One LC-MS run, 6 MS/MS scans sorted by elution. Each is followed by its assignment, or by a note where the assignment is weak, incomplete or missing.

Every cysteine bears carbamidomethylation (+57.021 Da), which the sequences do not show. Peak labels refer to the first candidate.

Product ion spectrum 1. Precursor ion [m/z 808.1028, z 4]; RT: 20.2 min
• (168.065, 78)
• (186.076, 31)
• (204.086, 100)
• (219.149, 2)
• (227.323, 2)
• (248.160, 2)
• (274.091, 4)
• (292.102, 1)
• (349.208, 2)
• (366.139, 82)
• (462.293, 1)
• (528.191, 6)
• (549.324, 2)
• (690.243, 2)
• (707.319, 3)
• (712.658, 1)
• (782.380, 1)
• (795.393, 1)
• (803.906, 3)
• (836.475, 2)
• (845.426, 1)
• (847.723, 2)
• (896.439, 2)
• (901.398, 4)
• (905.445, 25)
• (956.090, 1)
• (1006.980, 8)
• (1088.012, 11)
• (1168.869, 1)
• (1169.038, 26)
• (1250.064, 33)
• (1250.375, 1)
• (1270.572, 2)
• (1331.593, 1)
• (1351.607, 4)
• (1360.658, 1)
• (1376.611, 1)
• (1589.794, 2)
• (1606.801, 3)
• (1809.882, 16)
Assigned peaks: 248.160 (y2), 349.208 (y3), 462.293 (y4), 549.324 (y5), 836.475 (y8), 1360.658 (y13), 219.149 (a2), 168.065 (HexNAc-2H2O oxonium), 186.076 (HexNAc-H2O oxonium), 204.086 (HexNAc oxonium), 366.139 (HexHexNAc oxonium), 528.191 (Hex2HexNAc oxonium), 803.906 (Y0^2+), 905.445 (Y1^2+), 1006.980 (Y2^2+), 1088.012 (Y3^2+), 1169.038 (Y4^2+), 1250.064 (Y5^2+), 1606.801 (Y0), 1809.882 (Y1)
Suggested sequence: FVEGSHNSTVSLTTK plus an N-glycan near 1623 Da; its composition is open
Chance of being right: 0.90

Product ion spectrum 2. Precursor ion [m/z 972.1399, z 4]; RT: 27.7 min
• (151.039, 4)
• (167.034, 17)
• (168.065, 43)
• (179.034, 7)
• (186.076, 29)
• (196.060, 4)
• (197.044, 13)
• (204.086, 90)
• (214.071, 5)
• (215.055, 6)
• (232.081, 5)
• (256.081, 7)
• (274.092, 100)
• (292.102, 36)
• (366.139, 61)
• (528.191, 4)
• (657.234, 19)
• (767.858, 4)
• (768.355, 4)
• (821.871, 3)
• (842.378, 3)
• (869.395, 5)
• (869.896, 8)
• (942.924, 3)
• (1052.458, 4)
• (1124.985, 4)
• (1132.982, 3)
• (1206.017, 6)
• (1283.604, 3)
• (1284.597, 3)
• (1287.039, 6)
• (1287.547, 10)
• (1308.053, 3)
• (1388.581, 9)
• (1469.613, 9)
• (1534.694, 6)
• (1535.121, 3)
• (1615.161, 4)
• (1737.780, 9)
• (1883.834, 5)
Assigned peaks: -
Suggested sequence: unidentified

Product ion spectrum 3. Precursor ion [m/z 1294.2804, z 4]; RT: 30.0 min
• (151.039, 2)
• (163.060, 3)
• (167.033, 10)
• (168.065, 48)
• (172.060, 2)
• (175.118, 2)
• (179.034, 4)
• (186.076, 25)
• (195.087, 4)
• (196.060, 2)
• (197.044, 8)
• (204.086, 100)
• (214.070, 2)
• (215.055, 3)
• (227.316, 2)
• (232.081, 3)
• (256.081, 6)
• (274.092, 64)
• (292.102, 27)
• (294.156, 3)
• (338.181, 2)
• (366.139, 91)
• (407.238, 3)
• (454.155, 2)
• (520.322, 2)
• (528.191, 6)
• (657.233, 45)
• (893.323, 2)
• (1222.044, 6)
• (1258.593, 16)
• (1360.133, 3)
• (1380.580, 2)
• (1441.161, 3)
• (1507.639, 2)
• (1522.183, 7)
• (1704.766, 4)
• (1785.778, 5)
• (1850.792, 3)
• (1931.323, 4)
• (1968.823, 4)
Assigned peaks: 175.118 (y1), 338.181 (y2), 195.087 (b2), 294.156 (b3), 407.238 (b4), 520.322 (b5), 168.065 (HexNAc-2H2O oxonium), 186.076 (HexNAc-H2O oxonium), 204.086 (HexNAc oxonium), 274.092 (NeuAc-H2O oxonium), 292.102 (NeuAc oxonium), 366.139 (HexHexNAc oxonium), 528.191 (Hex2HexNAc oxonium), 657.233 (HexHexNAcNeuAc oxonium), 1258.593 (Y1^2+), 1360.133 (Y2^2+), 1441.161 (Y3^2+), 1522.183 (Y4^2+)
Suggested sequence: HGVIISSTVDTYEN(HexNAc5Hex6NeuAc3)GSSVEYR
Chance of being right: 0.90
Modifications: an N-glycan of composition HexNAc5Hex6NeuAc3 on N14
Calculated monoisotopic mass: 5173.0921 Da
Matched intensity: 85%

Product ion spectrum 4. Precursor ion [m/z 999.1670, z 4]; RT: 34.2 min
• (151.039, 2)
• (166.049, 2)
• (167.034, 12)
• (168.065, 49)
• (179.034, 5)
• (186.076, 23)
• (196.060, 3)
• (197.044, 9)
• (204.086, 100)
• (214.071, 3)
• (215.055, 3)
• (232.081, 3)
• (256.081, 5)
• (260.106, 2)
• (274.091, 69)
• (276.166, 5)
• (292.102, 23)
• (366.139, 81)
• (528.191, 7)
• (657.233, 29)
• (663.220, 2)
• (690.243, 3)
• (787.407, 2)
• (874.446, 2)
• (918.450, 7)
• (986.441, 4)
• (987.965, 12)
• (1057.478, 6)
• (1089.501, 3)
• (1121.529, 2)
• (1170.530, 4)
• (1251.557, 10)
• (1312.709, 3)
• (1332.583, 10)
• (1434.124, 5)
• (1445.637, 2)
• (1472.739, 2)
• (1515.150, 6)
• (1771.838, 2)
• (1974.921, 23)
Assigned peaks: 276.166 (y2), 260.106 (b2), 663.220 (b5), 986.441 (b8), 1057.478 (b9), 168.065 (HexNAc-2H2O oxonium), 186.076 (HexNAc-H2O oxonium), 204.086 (HexNAc oxonium), 274.091 (NeuAc-H2O oxonium), 292.102 (NeuAc oxonium), 366.139 (HexHexNAc oxonium), 528.191 (Hex2HexNAc oxonium), 657.233 (HexHexNAcNeuAc oxonium), 987.965 (Y1^2+), 1089.501 (Y2^2+), 1170.530 (Y3^2+), 1251.557 (Y4^2+), 1332.583 (Y5^2+), 1771.838 (Y0), 1974.921 (Y1)
Suggested sequence: VCQDCPLLAPLNDTR with an N-glycan of about 2222 Da, composition not settled
Chance of being right: 0.90

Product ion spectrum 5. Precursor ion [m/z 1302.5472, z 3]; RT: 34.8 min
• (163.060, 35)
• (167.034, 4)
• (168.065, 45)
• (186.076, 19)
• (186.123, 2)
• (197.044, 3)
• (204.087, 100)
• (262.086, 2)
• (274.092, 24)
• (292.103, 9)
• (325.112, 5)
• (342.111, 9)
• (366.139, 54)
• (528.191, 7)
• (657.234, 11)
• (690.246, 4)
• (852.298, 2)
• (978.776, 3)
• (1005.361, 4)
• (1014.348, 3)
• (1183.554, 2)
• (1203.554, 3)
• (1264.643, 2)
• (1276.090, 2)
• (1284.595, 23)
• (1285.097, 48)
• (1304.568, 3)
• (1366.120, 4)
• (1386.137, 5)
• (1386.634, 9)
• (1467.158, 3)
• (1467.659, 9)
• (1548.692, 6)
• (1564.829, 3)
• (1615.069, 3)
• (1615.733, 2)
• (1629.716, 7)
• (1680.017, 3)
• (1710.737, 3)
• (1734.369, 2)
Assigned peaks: -
Suggested sequence: not identified

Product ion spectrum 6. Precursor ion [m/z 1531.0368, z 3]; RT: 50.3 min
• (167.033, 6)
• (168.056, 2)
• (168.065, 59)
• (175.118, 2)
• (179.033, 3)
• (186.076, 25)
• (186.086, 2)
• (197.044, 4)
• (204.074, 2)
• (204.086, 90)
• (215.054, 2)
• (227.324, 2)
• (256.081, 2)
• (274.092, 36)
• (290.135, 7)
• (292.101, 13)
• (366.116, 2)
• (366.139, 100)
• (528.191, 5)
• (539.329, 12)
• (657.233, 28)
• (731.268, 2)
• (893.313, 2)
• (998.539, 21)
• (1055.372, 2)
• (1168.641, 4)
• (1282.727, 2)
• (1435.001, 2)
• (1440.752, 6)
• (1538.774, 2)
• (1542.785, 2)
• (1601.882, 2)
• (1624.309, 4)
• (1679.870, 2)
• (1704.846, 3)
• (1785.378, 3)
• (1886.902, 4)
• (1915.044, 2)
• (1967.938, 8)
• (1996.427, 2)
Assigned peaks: 175.118 (y1), 539.329 (y5), 998.539 (y9), 1168.641 (y11), 1915.044 (y19), 1679.870 (b17), 168.065 (HexNAc-2H2O oxonium), 186.076 (HexNAc-H2O oxonium), 204.086 (HexNAc oxonium), 274.092 (NeuAc-H2O oxonium), 292.101 (NeuAc oxonium), 366.139 (HexHexNAc oxonium), 528.191 (Hex2HexNAc oxonium), 657.233 (HexHexNAcNeuAc oxonium), 1440.752 (Y1^2+), 1785.378 (Y5^2+)
Suggested sequence: GMN(HexNAc4Hex5NeuAc1)LTVFGGTVTAFLGIPYAQPPLGR
Chance of being right: 0.90
Modifications: an N-glycan of composition HexNAc4Hex5NeuAc1 on N3
Calculated monoisotopic mass: 4590.0868 Da
Matched intensity: 85%

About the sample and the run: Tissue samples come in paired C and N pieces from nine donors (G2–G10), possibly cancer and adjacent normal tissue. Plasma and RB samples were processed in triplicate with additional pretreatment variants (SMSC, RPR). Experimental condition: material: plasma. The digest was prepared with trypsin. Ions fragmented via HCD.